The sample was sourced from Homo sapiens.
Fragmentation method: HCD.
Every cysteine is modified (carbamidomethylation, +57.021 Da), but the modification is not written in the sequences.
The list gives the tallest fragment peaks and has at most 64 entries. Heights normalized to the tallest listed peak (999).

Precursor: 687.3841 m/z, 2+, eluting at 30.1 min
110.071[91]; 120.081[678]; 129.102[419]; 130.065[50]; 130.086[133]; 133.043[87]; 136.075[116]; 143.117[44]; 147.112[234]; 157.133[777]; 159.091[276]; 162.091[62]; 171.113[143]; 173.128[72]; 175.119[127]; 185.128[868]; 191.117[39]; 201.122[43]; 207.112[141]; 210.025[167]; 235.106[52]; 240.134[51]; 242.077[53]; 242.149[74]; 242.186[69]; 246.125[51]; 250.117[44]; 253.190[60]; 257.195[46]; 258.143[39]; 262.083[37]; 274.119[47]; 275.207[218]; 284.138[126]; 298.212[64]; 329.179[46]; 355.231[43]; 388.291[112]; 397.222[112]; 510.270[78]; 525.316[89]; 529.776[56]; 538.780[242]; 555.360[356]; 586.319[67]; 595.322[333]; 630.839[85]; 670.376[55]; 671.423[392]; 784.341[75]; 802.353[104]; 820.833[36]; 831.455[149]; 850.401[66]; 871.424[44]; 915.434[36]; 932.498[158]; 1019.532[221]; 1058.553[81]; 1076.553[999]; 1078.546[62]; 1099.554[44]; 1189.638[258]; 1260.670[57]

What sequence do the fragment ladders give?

Given a precursor m/z of 687.3841 and a charge of 2+, the neutral mass equals 1372.754 Da.

y ladder as read from the C-terminus, with water plus a proton (19.018) as the base:
y1 147.112: +128.094 = K
y2 275.207: +128.095 = K
y3 388.291: +113.084 = L/I
y5 671.423: +283.132 = a gap that may be P + W (this step gives no order)
y6 831.455: +160.032 = C(+57.02)
y7 932.498: +101.043 = T
y8 1019.532: +87.034 = S
y9 1076.553: +57.021 = G
y10 1189.638: +113.085 = L/I
y11 1260.670: +71.032 = A
From the end of the y ladder to the whole peptide (MH+): 113.09 = L/I

The b series is read from the N-terminus and starts from a proton (1.007):
b2 185.128: +184.121 = a gap that may be A + L/I (this step gives no order)
b3 298.212: +113.084 = L/I
b4 355.231: +57.019 = G
b 1099.554: +744.323 = residues left unassigned
How far from the last b ion to MH+ minus water? 256.20 = possibly K + K

Result: LALGSTC(283.132 Da)LKK, incomplete where a mass is shown. Read L as L or I.

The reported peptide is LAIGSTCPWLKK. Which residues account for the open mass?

PW accounts for the 283.132 gap (calc. 283.132).
The whole peptide comes to 1372.754 Da, against 1372.754 measured.

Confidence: secure
Assigned peaks: 1076.553 is y9, 185.128 is b2, 157.133 is a2, 129.102 is y1-H2O, 671.423 is y5, 595.322 is y10(2+), 159.091 is immonium W, 1189.638 is y10, 538.780 is y9(2+), 147.112 is y1, 1019.532 is y8, 275.207 is y2, 932.498 is y7, 831.455 is y6, 171.113 is int IG, 130.086 is y1-NH3, 284.138 is int PW, 397.222 is int PWL, 388.291 is y3, 525.316 is int PWLK, 133.043 is immonium C(cam), 630.839 is y11(2+), 510.270 is y8(2+), 242.149 is int AIG, 242.186 is int LK, 586.319 is y10-H2O(2+), 298.212 is b3, 1260.670 is y11, 529.776 is y9-H2O(2+), 240.134 is int IGS-H2O, 257.195 is y2-H2O, 329.179 is int AIGS, 1099.554 is b10, 143.117 is int IG-CO, 355.231 is b4, 258.143 is int IGS, 262.083 is int TC